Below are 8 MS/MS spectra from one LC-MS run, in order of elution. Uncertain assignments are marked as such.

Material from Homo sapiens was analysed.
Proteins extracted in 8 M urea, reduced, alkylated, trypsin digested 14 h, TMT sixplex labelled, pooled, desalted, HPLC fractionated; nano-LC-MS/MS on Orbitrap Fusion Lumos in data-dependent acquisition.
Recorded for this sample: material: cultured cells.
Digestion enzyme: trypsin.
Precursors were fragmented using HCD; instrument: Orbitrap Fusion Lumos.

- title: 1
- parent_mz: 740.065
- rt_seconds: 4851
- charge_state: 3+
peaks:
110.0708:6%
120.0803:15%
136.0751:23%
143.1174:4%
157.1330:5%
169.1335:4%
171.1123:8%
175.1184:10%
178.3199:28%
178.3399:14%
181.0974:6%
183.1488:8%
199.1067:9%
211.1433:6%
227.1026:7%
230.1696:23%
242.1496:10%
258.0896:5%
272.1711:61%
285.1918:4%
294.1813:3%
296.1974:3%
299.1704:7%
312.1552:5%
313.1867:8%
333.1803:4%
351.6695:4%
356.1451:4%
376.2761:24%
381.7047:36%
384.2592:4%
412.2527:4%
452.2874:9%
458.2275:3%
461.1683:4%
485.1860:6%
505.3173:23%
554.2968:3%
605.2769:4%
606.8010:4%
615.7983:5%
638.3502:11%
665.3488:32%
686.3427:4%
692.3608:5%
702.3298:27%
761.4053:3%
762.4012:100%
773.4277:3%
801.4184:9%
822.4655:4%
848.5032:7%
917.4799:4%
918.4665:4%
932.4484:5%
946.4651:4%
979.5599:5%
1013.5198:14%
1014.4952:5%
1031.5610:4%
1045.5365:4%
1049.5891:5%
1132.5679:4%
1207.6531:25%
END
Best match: AIGAVPLIQGEYMIPC[Carbamidomethyl]EK[TMT6plex]
Assignment confidence: very likely
Modified residues: carbamidomethylation on C16 and a TMT 6/10/11-plex tag on K18; Calculated monoisotopic mass: 2217.1740 Da; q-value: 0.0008
Peak identities: 762.40 (y4), 381.70 (y4²⁺), 665.35 (y3), 376.28 (y1), 136.08 (Imm-Y), 230.17 (tag ion), 505.32 (y2), 638.35 (int PLIQGE), 242.15 (b3), 452.29 (int PLIQ), 313.19 (b4), 299.17 (int IQG), 1049.59 (b11), 157.13 (a2), 384.26 (a5), 285.19 (a4), 333.18 (y3²⁺), 412.25 (b5)

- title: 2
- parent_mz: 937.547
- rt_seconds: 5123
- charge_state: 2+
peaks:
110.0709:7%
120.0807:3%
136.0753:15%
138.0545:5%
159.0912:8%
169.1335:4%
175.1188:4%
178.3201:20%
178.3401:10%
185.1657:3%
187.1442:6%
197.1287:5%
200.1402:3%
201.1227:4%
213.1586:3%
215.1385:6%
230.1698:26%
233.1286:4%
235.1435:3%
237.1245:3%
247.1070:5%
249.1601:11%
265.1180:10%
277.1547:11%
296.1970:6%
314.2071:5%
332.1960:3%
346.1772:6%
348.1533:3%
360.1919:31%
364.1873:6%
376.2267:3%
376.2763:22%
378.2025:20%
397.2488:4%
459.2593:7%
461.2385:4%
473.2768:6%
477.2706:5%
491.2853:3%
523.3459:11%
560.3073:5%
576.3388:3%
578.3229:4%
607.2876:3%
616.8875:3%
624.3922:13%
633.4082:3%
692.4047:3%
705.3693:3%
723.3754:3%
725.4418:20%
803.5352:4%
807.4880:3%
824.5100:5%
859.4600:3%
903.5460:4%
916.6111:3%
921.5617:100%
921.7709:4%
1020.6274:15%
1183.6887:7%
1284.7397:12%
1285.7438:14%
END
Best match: LYTLVTYVPVTTFK[TMT6plex]
Assignment confidence: near certain
Modified residues: a TMT 6/10/11-plex tag on K14; Calculated monoisotopic mass: 1873.0804 Da; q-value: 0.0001
Peak identities: 921.56 (y6), 360.19 (b3-H2O), 230.17 (tag ion), 376.28 (y1), 725.44 (y4), 378.20 (b3), 1020.63 (y7), 136.08 (Imm-Y), 1285.74 (y9 iso1), 624.39 (y3), 1284.74 (y9), 277.15 (b2), 249.16 (a2), 523.35 (y2), 265.12 (int YT), 1183.69 (y8), 459.26 (int YVPV), 215.14 (int TL), 296.20 (int VPV), 364.19 (int VTY), 473.28 (b4-H2O), 187.14 (int TL-CO), 346.18 (int VTY-H2O), 247.11 (int YT-H2O), 197.13 (int VP), 314.21 (int TLV), 477.27 (int YTLV), 824.51 (y5), 201.12 (int VT), 903.55 (y6-H2O), 461.24 (int TYVP), 169.13 (int VP-CO), 692.40 (y10²⁺), 120.08 (Imm-F), 237.12 (int YT-CO), 491.29 (b4), 213.16 (int LV), 807.49 (y5-NH3), 185.17 (int LV-CO)

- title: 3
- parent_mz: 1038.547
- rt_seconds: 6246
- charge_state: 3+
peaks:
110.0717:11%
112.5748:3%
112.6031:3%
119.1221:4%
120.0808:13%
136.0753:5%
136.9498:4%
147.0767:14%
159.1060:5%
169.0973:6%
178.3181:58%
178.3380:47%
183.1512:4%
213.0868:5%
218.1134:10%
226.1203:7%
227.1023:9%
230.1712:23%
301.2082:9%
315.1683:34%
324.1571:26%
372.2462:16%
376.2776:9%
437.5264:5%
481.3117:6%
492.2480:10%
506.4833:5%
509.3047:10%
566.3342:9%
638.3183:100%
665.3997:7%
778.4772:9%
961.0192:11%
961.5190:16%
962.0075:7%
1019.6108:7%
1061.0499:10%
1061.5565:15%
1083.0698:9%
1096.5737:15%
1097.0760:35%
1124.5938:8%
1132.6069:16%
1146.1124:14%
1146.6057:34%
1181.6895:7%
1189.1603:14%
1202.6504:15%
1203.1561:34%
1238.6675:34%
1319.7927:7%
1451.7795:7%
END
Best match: [TMT6plex]-AAHGVLLQALDEMRADAEAVLAPPEPAQ with an M+1 precursor
Assignment confidence: near certain
Modified residues: a TMT 6/10/11-plex tag on the N-terminus; Calculated monoisotopic mass: 3111.6226 Da; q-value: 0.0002
Peak identities: 638.32 (y6), 1097.08 (b19²⁺ iso1), 1203.16 (b21²⁺ iso1), 1146.61 (b20²⁺ iso1), 315.17 (y3), 324.16 (int PPE), 230.17 (tag ion), 961.52 (b16²⁺ iso1), 372.25 (b2), 1096.57 (b19²⁺), 1202.65 (b21²⁺), 1061.56 (b18²⁺ iso1), 147.08 (y1), 1146.11 (b20²⁺), 110.07 (Imm-H), 961.02 (b16²⁺), 218.11 (y2), 492.25 (int PPEPA), 509.30 (b3), 1061.05 (b18²⁺), 301.21 (b1), 566.33 (b4), 778.48 (b6), 665.40 (b5), 1019.61 (b8), 481.31 (a3)

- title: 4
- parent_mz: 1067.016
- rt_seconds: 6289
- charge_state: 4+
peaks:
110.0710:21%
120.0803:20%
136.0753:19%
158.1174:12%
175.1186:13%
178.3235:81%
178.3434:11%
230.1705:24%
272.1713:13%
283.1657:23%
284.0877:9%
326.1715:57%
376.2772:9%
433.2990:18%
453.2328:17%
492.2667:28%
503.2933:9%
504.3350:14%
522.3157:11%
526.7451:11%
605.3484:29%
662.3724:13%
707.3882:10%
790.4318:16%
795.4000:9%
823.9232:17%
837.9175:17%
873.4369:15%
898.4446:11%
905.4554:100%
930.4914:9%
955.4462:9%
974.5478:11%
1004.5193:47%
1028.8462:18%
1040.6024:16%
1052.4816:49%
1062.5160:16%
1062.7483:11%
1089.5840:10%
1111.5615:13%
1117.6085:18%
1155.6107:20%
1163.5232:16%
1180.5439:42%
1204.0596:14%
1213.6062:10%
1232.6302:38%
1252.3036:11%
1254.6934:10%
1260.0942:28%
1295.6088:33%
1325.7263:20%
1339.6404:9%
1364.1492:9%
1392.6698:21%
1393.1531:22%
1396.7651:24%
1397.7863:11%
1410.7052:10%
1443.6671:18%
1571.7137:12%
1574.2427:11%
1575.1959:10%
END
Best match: [TMT6plex]-FDLGQDVIDFTGHALALYRTDDYLDQPC[Carbamidomethyl]YETINR with an M+1 precursor
Assignment confidence: near certain
Modified residues: a TMT 6/10/11-plex tag on the N-terminus and carbamidomethylation on C28; Calculated monoisotopic mass: 4263.0422 Da; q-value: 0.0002
Peak identities: 905.46 (b6), 1052.48 (y8), 1004.52 (b7), 1180.54 (y9), 1232.63 (b9), 1295.61 (y21²⁺), 605.35 (b3), 1260.09 (y20²⁺), 492.27 (b2), 230.17 (tag ion), 1392.67 (y23²⁺), 110.07 (Imm-H), 120.08 (Imm-F), 136.08 (Imm-Y), 1028.85 (b25³⁺), 1117.61 (b8), 837.92 (b13²⁺), 1062.52 (precursor-NH3⁴⁺), 1163.52 (y9-NH3), 790.43 (b5), 873.44 (b14²⁺), 175.12 (y1), 662.37 (b4), 1571.71 (y12), 1574.24 (y26²⁺), 898.44 (b22³⁺), 526.75 (y8²⁺), 795.40 (y6), 1364.15 (y22²⁺), 955.45 (y7), 503.29 (y4)

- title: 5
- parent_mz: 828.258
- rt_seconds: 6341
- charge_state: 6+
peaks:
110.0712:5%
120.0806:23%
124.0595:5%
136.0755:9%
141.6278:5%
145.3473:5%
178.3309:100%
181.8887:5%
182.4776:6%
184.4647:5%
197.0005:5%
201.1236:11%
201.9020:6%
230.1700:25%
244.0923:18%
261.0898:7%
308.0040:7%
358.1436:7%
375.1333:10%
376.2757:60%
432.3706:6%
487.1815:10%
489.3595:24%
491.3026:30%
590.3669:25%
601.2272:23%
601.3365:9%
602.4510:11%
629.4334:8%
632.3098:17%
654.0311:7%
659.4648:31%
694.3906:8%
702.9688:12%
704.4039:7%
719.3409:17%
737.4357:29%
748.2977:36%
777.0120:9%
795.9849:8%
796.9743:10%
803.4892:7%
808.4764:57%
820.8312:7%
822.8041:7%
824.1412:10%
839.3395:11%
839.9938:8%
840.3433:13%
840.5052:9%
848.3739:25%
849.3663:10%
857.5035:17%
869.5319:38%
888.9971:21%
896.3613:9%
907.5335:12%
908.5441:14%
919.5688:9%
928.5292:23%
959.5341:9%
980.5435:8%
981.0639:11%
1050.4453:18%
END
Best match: [TMT6plex]-TDADSESDNSDNNTIFVQGLGEGVSTDQVGEFFK[TMT6plex]QIGIIK[TMT6plex] with an M+2 precursor
Assignment confidence: likely
Peak identities: 376.28 (y1), 869.53 (y11²⁺), 659.46 (y4), 230.17 (tag ion), 848.37 (b6), 489.36 (y2), 120.08 (Imm-F), 1050.45 (b8), 244.09 (int GEG), 632.31 (b4), 719.34 (b5), 702.97 (y8²⁺), 602.45 (y3), 629.43 (y7²⁺)

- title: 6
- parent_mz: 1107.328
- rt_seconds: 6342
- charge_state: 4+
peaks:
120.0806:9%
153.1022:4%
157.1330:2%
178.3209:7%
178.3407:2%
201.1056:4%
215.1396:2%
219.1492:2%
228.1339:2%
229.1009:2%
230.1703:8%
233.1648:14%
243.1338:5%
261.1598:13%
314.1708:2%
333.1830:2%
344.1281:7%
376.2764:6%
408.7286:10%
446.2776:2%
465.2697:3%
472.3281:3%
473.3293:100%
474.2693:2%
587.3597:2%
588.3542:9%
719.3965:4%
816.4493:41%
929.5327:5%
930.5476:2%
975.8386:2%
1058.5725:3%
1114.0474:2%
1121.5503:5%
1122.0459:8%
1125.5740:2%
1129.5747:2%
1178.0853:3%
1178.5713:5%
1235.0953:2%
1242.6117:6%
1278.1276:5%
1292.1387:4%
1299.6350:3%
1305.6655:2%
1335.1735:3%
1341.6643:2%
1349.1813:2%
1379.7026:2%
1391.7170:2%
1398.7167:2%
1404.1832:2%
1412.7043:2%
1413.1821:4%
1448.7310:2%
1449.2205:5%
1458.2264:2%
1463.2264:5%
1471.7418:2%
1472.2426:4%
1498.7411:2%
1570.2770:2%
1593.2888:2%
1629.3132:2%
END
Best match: IFVGGLNPEATEEK[TMT6plex]IREYFGEFGEIEAIELPMDPK[TMT6plex]
Assignment confidence: very likely
Modified residues: a TMT 6/10/11-plex tag on K14 and a TMT 6/10/11-plex tag on K35; Calculated monoisotopic mass: 4425.2860 Da; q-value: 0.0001
Peak identities: 473.33 (y2), 816.45 (y5), 233.16 (a2), 261.16 (b2), 408.73 (y5²⁺), 588.35 (y3), 120.08 (Imm-F), 230.17 (tag ion), 344.13 (int PMD), 376.28 (y1), 929.53 (y6), 243.13 (int EI), 1463.23 (b24-NH3²⁺), 1472.24 (b24²⁺ iso1), 201.11 (int PM-CO), 719.40 (y4), 1058.57 (y7), 465.27 (y6²⁺), 314.17 (int IEA), 1398.72 (b23-NH3²⁺), 446.28 (a5), 229.10 (int PM), 1471.74 (b24²⁺), 228.13 (int LN), 215.14 (int EI-CO), 474.27 (b5), 587.36 (b6)

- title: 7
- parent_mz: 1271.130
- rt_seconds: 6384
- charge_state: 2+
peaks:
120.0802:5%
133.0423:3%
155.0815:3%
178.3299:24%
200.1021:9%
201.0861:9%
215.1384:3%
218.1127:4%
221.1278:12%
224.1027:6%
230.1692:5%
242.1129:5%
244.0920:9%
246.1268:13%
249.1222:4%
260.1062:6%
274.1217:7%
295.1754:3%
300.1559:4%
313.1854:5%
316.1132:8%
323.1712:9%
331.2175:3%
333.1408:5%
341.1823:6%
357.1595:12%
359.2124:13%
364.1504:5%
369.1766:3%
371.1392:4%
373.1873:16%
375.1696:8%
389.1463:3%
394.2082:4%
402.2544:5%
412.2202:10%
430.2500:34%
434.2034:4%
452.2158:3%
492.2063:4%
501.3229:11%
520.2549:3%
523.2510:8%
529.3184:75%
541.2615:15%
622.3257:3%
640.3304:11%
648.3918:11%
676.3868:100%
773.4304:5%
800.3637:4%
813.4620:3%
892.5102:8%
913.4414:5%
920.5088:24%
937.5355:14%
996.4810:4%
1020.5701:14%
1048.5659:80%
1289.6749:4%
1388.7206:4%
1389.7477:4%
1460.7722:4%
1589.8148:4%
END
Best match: [TMT6plex]-EAVFPFQPGSVAEVC[Carbamidomethyl]ITFDQA
Assignment confidence: near certain
Modified residues: a TMT 6/10/11-plex tag on the N-terminus and carbamidomethylation on C15; Calculated monoisotopic mass: 2540.2460 Da; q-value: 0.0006
Peak identities: 676.39 (b4), 1048.57 (b7), 529.32 (b3), 430.25 (b2), 920.51 (b6), 373.19 (int PFQ), 541.26 (int PGSVAE), 1020.57 (a7), 359.21 (b1), 246.13 (int C[Carbamidomethyl]I-CO), 221.13 (int TF-CO), 357.16 (int C[Carbamidomethyl]IT-H2O), 501.32 (a3), 648.39 (a4), 412.22 (int PGSVA), 200.10 (y2-H2O), 244.09 (int DQ), 201.09 (y2-NH3), 316.11 (y3-NH3), 892.51 (a6), 375.17 (int C[Carbamidomethyl]IT), 274.12 (int C[Carbamidomethyl]I), 224.10 (int PGS-H2O), 341.18 (int PGSV), 260.11 (int VC[Carbamidomethyl]), 333.14 (y3), 402.25 (a2), 242.11 (int PGS), 364.15 (int TFD), 120.08 (Imm-F), 230.17 (tag ion), 371.14 (int EVC[Carbamidomethyl]-H2O), 249.12 (int TF), 218.11 (y2), 1289.67 (b10), 300.16 (int VAE), 492.21 (int TFDQ), 215.14 (int IT), 520.25 (int FPFQ), 155.08 (int PG), 389.15 (int EVC[Carbamidomethyl]), 331.22 (a1), 133.04 (Imm-C(cam))

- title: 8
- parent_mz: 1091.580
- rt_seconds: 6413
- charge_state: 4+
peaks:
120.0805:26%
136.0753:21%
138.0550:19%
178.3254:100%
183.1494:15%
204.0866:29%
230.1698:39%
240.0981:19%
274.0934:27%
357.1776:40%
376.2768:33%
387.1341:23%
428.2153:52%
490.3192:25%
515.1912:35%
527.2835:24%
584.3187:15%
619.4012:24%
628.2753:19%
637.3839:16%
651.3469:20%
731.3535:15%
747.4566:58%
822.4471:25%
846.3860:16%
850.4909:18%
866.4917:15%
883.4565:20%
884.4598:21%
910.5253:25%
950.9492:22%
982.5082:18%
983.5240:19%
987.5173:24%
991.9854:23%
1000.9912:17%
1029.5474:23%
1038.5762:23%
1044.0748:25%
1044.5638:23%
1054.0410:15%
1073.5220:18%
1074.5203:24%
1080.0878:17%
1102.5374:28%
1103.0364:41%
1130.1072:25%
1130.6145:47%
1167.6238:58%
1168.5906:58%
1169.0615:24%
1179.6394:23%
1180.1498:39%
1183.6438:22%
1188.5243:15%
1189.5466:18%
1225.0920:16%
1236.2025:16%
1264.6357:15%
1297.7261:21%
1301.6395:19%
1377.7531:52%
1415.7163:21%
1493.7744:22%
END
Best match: [TMT6plex]-YLLQYQEPIPC[Carbamidomethyl]EQLVTALC[Carbamidomethyl]DIK[TMT6plex]Q[Deamidated]AYTQFGGK[TMT6plex]
Assignment confidence: toss-up
Close rivals: [TMT6plex]-YLLQYQEPIPC[Carbamidomethyl]EQ[Deamidated]LVTALC[Carbamidomethyl]DIK[TMT6plex]QAYTQFGGK[TMT6plex] - long shot; [TMT6plex]-YLLQYQEPIPC[Carbamidomethyl]EQLVTALC[Carbamidomethyl]DIK[TMT6plex]QAYTQFGGK[TMT6plex] with an M+1 precursor - long shot
Peak identities, taking the likeliest candidate: 1167.62 (b7), 747.46 (b4), 1377.75 (b9), 1130.61 (y16²⁺), 230.17 (tag ion), 1180.15 (y17²⁺), 515.19 (int PC[Carbamidomethyl]EQ), 376.28 (y1), 120.08 (Imm-F), 490.32 (y3), 910.53 (b5), 619.40 (b3), 1044.56 (y14²⁺), 1029.55 (y7), 1038.58 (b6), 387.13 (int PC[Carbamidomethyl]E), 1493.77 (y22²⁺), 136.08 (Imm-Y), 628.28 (int PC[Carbamidomethyl]EQL), 850.49 (y11²⁺), 1080.09 (y15²⁺), 637.38 (y4), 866.49 (y6)